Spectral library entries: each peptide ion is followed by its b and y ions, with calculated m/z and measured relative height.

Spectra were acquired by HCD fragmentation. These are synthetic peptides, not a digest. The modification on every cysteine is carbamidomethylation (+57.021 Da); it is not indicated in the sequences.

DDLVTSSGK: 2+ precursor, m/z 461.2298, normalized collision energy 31
> 147.11 (I=25) "y1"
> 204.13 (I=13) "y2"
> 231.06 (I=46) "b2"
> 291.17 (I=22) "y3"
> 344.15 (I=17) "b3"
> 378.20 (I=23) "y4"
> 443.21 (I=4) "b4"
> 479.25 (I=100) "y5"
> 578.31 (I=66) "y6"
> 691.40 (I=29) "y7"
> 806.43 (I=4) "y8"

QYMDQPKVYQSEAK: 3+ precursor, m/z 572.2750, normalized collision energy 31
> 147.11 (I=24) "y1"
> 218.15 (I=49) "y2"
> 292.13 (I=13) "b2"
> 347.19 (I=5) "y3"
> 363.18 (I=1) "y6(2+)"
> 412.71 (I=1) "y7(2+)"
> 423.17 (I=1) "b3"
> 434.22 (I=19) "y4"
> 476.76 (I=7) "y8(2+)"
> 525.28 (I=85) "y9(2+)"
> 538.20 (I=5) "b4"
> 562.28 (I=17) "y5"
> 589.31 (I=14) "y10(2+)"
> 646.83 (I=92) "y11(2+)"
> 712.35 (I=100) "y12(2+)"
> 725.35 (I=53) "y6"
> 784.86 (I=2) "b13(2+)"
> 793.88 (I=22) "y13(2+)"
> 824.41 (I=50) "y7"
> 952.51 (I=10) "y8"
> 1049.56 (I=31) "y9"

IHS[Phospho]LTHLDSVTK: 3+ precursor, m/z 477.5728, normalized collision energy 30
> 147.11 (I=100) "y1"
> 248.16 (I=59) "y2"
> 251.15 (I=77) "b2"
> 347.23 (I=20) "y3"
> 385.17 (I=41) "b6(2+)"
> 400.22 (I=45) "y7(2+)"
> 434.26 (I=34) "y4"
> 441.72 (I=9) "b7(2+)"
> 450.74 (I=14) "y8(2+)"
> 499.23 (I=39) "b8(2+)"
> 507.28 (I=9) "y9(2+)"
> 549.29 (I=73) "y5"
> 590.78 (I=36) "y10(2+)"
> 659.31 (I=50) "y11(2+)"
> 662.37 (I=80) "y6"
> 799.43 (I=20) "y7"

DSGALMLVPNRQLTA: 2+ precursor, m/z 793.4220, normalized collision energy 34
> 191.10 (I=6) "y2"
> 203.07 (I=2) "b2"
> 260.09 (I=13) "b3"
> 331.12 (I=34) "b4"
> 444.21 (I=21) "b5"
> 575.25 (I=15) "b6"
> 688.33 (I=7) "b7"
> 692.39 (I=2) "y13(2+)"
> 702.39 (I=2) "y6"
> 735.91 (I=2) "y14(2+)"
> 787.40 (I=3) "b8"
> 799.44 (I=100) "y7"
> 898.51 (I=34) "y8"
> 1011.59 (I=31) "y9"
> 1142.64 (I=22) "y10"
> 1255.72 (I=7) "y11"

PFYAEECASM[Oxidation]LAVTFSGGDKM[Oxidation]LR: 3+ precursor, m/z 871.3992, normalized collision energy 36
> 175.12 (I=31) "y1"
> 245.13 (I=100) "b2"
> 288.20 (I=8) "y2"
> 396.71 (I=7) "y7(2+)"
> 408.19 (I=41) "b3"
> 435.24 (I=7) "y3"
> 440.22 (I=12) "y8(2+)"
> 479.23 (I=23) "b4"
> 513.76 (I=8) "y9(2+)"
> 563.33 (I=26) "y4"
> 564.28 (I=7) "y10(2+)"
> 608.27 (I=22) "b5"
> 735.38 (I=10) "y6"
> 737.31 (I=26) "b6"
> 792.40 (I=25) "y7"
> 879.44 (I=43) "y8"
> 897.34 (I=20) "b7"
> 968.38 (I=30) "b8"
> 1026.50 (I=36) "y9"
> 1127.55 (I=58) "y10"
> 1202.45 (I=16) "b10"
> 1226.62 (I=27) "y11"
> 1297.66 (I=19) "y12"
> 1410.74 (I=9) "y13"

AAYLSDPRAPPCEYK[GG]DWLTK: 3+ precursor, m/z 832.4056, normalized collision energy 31
> 143.08 (I=6) "b2"
> 147.11 (I=6) "y1"
> 248.16 (I=9) "y2"
> 306.14 (I=22) "b3"
> 361.24 (I=4) "y3"
> 419.23 (I=4) "b4"
> 547.32 (I=9) "y4"
> 662.35 (I=3) "y5"
> 775.87 (I=6) "y11(2+)"
> 937.96 (I=100) "y14(2+)"
> 945.48 (I=4) "b9"
> 995.48 (I=4) "y15(2+)"
> 1038.99 (I=8) "y16(2+)"
> 1067.55 (I=7) "y7"
> 1095.54 (I=13) "y17(2+)"
> 1177.07 (I=5) "y18(2+)"

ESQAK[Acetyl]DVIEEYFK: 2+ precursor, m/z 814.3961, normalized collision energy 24
> 147.11 (I=5) "y1"
> 294.18 (I=18) "y2"
> 345.14 (I=5) "b3"
> 416.18 (I=10) "b4"
> 457.24 (I=18) "y3"
> 586.29 (I=29) "y4"
> 606.81 (I=6) "y9(2+)"
> 706.36 (I=15) "y11(2+)"
> 715.33 (I=39) "y5"
> 800.38 (I=6) "b7"
> 828.41 (I=47) "y6"
> 927.48 (I=28) "y7"
> 1042.51 (I=100) "b9"
> 1212.61 (I=50) "y9"
> 1283.65 (I=39) "y10"

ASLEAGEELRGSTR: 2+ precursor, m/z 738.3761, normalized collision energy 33
> 159.08 (I=11) "b2"
> 175.12 (I=51) "y1"
> 272.16 (I=7) "b3"
> 276.17 (I=5) "y2"
> 363.20 (I=3) "y3"
> 401.20 (I=25) "b4"
> 409.73 (I=32) "y7(2+)"
> 420.22 (I=35) "y4"
> 472.24 (I=6) "b5"
> 474.25 (I=2) "y8(2+)"
> 502.76 (I=10) "y9(2+)"
> 529.26 (I=7) "b6"
> 538.28 (I=100) "y10(2+)"
> 602.80 (I=12) "y11(2+)"
> 651.32 (I=4) "b13(2+)"
> 658.30 (I=6) "b7"
> 659.34 (I=18) "y12(2+)"
> 689.41 (I=13) "y6"
> 702.86 (I=11) "y13(2+)"
> 787.35 (I=3) "b8"
> 818.45 (I=5) "y7"
> 900.43 (I=3) "b9"
> 947.49 (I=2) "y8"
> 1004.51 (I=9) "y9"
> 1056.53 (I=13) "b10"
> 1075.55 (I=7) "y10"
> 1200.59 (I=5) "b12"
> 1204.59 (I=5) "y11"
> 1301.63 (I=17) "b13"

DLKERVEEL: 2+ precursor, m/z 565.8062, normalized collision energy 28
> 132.10 (I=14) "y1"
> 229.12 (I=14) "b2"
> 261.14 (I=6) "y2"
> 321.68 (I=2) "b5(2+)"
> 357.21 (I=3) "b3"
> 371.22 (I=2) "b6(2+)"
> 390.19 (I=2) "y3"
> 435.74 (I=20) "b7(2+)"
> 451.75 (I=90) "y7(2+)"
> 486.26 (I=14) "b4"
> 500.26 (I=55) "b8(2+)"
> 508.29 (I=100) "y8(2+)"
> 642.36 (I=10) "b5"
> 645.36 (I=17) "y5"
> 741.43 (I=8) "b6"
> 774.40 (I=69) "y6"
> 870.47 (I=26) "b7"
> 902.49 (I=60) "y7"
> 999.51 (I=15) "b8"

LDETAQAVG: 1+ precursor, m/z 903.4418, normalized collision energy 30
> 175.11 (I=18) "y2"
> 229.12 (I=48) "b2"
> 358.16 (I=29) "b3"
> 374.20 (I=30) "y4"
> 459.21 (I=39) "b4"
> 530.25 (I=80) "b5"
> 658.30 (I=44) "b6"
> 729.34 (I=100) "b7"